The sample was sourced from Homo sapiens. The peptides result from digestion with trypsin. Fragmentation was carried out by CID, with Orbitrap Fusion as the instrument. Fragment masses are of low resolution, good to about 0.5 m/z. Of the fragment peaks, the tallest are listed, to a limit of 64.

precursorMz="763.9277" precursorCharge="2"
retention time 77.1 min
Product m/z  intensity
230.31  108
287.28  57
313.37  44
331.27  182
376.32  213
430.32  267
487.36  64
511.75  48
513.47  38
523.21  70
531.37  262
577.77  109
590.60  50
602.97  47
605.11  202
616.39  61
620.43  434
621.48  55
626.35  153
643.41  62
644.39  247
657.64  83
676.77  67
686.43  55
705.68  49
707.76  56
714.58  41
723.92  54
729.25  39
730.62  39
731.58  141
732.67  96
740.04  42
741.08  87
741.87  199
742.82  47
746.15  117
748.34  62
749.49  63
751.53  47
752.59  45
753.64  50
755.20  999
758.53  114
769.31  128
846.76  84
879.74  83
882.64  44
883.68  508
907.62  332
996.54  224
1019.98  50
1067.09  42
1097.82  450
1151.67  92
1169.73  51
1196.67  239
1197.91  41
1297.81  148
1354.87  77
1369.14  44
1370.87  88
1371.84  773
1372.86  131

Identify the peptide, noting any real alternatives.
[+229.1629]-TVTINC[+45.9877]PFK[+229.1629]
Estimated probability: 0.99

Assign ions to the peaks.
  376.32 y(1)
  620.43 y(3)
  769.31 y(4)
  883.68 y(5)
  996.54 y(6)
  1097.82 y(7)
  1196.67 y(8)
  331.27 b(1)
  430.32 b(2)
  531.37 b(3)
  644.39 b(4)
  758.53 b(5)
  907.62 b(6)
  1151.67 b(8)
  513.47 b(3)-18
  626.35 b(4)-18
  616.39 a(4)
  755.20 precursor-18^2
  621.48 y(3) isotope

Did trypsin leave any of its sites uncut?
No missed cleavages.

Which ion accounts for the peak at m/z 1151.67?
The ion b(8) gives the peak at m/z 1151.67; it corresponds to the first 8 residues (TVTINCPF), charge 1+.

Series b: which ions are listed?
b1, b2, b3, b4, b5, b6 and b8.

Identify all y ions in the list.
y1, y3, y4, y5, y6, y7 and y8.